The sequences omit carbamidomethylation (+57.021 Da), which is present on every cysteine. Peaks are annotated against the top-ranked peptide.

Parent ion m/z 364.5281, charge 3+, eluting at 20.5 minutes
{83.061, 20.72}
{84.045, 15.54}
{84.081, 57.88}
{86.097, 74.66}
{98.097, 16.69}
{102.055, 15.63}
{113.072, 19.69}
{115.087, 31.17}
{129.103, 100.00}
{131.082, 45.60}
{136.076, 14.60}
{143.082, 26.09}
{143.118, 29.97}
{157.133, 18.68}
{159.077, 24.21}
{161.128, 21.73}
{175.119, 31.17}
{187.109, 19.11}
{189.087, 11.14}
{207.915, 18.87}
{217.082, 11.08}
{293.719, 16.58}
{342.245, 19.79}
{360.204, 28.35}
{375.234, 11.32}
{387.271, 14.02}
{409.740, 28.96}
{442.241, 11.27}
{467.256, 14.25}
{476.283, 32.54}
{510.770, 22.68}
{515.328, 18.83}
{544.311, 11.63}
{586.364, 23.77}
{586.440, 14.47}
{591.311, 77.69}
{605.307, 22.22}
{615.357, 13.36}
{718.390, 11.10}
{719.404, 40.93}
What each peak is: y1 +R at 175.119; y3 +SL at 375.234; y4 +T at 476.283; y5 +D at 591.311; y6 +K at 719.404; y6++ at 360.204; y7++ +V at 409.740; y8++ +D at 467.256; y9++ +S at 510.770; b2 +AS at 159.077; a2 at 131.082; TS internal at 189.087; DT internal at 217.082; imm(K-NH3) at 84.081; imm(L/I) at 86.097
Leading candidate: ASDVKDTSLR [very high, 99%]
Precursor error: +0.6 ppm | Backbone bonds with an ion: 8 of 9 | Observed mass: 1090.562 Da | Order taken from the database: S8-L9

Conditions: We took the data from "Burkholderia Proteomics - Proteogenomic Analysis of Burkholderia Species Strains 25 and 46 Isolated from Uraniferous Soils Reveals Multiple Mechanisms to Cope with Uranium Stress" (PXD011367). Sampled organism(s): Burkholderia sp. H5.7(2011). Proteolytic enzyme: trypsin. Acquisition was done on Q Exactive.